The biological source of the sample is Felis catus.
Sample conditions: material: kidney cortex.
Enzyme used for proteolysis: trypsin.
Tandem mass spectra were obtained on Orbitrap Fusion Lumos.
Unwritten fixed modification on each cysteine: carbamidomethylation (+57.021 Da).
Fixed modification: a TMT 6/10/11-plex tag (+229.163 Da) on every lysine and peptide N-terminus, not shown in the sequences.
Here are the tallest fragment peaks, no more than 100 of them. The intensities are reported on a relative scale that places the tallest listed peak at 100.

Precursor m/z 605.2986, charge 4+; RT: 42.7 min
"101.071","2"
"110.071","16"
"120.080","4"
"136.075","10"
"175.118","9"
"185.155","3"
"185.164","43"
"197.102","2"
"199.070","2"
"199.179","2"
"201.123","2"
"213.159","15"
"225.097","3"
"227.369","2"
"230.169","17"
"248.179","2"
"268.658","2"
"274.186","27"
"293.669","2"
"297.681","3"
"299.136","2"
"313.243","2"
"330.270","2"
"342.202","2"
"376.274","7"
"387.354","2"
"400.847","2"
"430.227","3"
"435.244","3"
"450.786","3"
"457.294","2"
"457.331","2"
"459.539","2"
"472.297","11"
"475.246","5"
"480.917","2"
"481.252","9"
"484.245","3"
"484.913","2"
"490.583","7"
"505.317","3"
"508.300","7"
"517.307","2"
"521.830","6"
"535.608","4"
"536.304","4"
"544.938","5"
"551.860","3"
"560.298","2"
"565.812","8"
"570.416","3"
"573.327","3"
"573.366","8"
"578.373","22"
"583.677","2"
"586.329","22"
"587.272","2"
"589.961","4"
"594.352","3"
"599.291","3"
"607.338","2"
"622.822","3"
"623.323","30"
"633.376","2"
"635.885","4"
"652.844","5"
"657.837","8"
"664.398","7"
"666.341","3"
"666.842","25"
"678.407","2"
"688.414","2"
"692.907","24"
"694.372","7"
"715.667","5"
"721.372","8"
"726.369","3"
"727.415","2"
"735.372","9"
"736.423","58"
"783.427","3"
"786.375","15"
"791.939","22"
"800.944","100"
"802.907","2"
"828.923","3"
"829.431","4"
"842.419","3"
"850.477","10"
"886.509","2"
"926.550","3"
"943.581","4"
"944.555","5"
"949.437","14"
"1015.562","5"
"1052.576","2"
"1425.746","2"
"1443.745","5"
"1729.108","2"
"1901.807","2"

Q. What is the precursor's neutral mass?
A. The value is 2417.165 Da, the product of (m/z − 1.00728) and 4.

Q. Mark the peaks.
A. 175.118 y1 +R, 274.186 y2 +V, 786.375 y6, 949.437 y7 +Y, 587.272 y9++ +SH, 450.786 b5++, 508.300 b6++ +D, 565.812 b7++ +N[+0.9840], 666.842 b9++ +DS, 735.372 b10++ +H, 490.583 b10+++, 544.938 b11+++ +Y, 599.291 b12+++ +Y, 715.667 b15+++ +FSD, 657.837 b9-H2O++, 726.369 b10-H2O++, 101.071 immonium Q, 110.071 immonium H, 120.080 immonium F, 136.075 immonium Y, 230.169 intact tag

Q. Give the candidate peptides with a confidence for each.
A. GAGQKDN[+0.9840]DSHYYFSDVR
Match probability: 98%
Alternatives: none

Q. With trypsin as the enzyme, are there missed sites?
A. After K5; 1 in total.

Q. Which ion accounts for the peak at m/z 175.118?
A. The peak at m/z 175.118 belongs to y1, i.e. the last residue (R), charge 1+.

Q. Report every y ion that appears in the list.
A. y1, y2, y6, y7 and y9.

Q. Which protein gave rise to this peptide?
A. Long-chain-fatty-acid--CoA ligase (ACSL5, A0ABI7W132), residues 112 to 128.